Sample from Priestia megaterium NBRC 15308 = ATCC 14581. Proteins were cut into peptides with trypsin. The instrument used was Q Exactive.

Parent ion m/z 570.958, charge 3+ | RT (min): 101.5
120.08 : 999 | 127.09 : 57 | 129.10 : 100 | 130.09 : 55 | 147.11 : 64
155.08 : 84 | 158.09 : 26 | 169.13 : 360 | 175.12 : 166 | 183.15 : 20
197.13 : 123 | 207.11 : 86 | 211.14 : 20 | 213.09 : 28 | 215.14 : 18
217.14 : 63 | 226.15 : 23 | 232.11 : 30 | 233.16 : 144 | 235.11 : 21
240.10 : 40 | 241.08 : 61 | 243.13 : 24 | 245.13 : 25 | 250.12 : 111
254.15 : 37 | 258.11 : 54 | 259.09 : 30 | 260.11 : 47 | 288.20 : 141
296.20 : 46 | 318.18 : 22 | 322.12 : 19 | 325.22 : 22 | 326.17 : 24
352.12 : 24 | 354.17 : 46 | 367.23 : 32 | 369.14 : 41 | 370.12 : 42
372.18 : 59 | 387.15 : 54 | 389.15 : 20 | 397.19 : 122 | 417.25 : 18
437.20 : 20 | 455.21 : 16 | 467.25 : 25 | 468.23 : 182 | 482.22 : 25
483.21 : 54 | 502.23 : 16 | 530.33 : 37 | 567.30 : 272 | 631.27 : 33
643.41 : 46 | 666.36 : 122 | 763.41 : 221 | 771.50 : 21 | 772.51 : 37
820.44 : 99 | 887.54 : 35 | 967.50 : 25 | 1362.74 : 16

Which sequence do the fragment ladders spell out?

The neutral mass of the precursor (m/z 570.958, 3+) is 1709.852 Da.

y series, read from the C-terminus, starting from water plus a proton (19.018):
y1 147.11: +128.09 = K
y2 250.12: +103.01 = C
y3 397.19: +147.07 = F
y4 468.23: +71.04 = A
y5 567.30: +99.07 = V
y6 666.36: +99.06 = V
y7 763.41: +97.05 = P
y8 820.44: +57.03 = G
y9 967.50: +147.06 = F
Remainder from the last y ion to MH+: 743.36 = an unread stretch

b series, N-terminal end first, starting from the mass of a proton (1.007):
b2 245.13: +244.12 = tentatively F + P, or L/I + M, order unknown
b4 502.23: +257.10 = tentatively A + W, or E + Q, order unknown
b5 631.27: +129.04 = E

Joining the ladders at b 631.27 and y 967.50: 113.10 = L/I

That gives [244.12][257.10]ELFGPVVAFCK; these steps do not settle the rest. Read L as L or I.

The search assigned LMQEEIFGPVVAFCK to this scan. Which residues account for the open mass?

The gap of 244.12 is LM, calculated 244.125.
The gap of 257.10 is QE, calculated 257.101.
Peptide mass: 1709.852 Da (calculated).

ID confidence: 99%
Fragment matches: 120.08 Imm-F, 169.13 int(PV-CO), 567.30 y5, 763.41 y7, 468.23 y4, 197.13 int(PV), 666.36 y6, 397.19 y3, 250.12 y2, 129.10 y1-H2O, 820.44 y8, 155.08 int(GP), 147.11 y1, 217.14 a2, 241.08 int(EE-H2O), 127.09 int(GP-CO), 130.09 y1-NH3, 387.15 int(QEE), 258.11 int(QE), 260.11 int(MQ), 296.20 int(PVV), 369.14 int(QEE-H2O), 240.10 int(QE-H2O), 254.15 int(GPV), 631.27 b5, 367.23 int(PVVA), 259.09 int(EE), 232.11 y2-H2O, 245.13 b2, 967.50 y9, 243.13 int(EI), 318.18 int(IFG), 389.15 int(MQE), 322.12 int(AFC), 417.25 int(VVAF), 215.14 int(EI-CO), 502.23 b4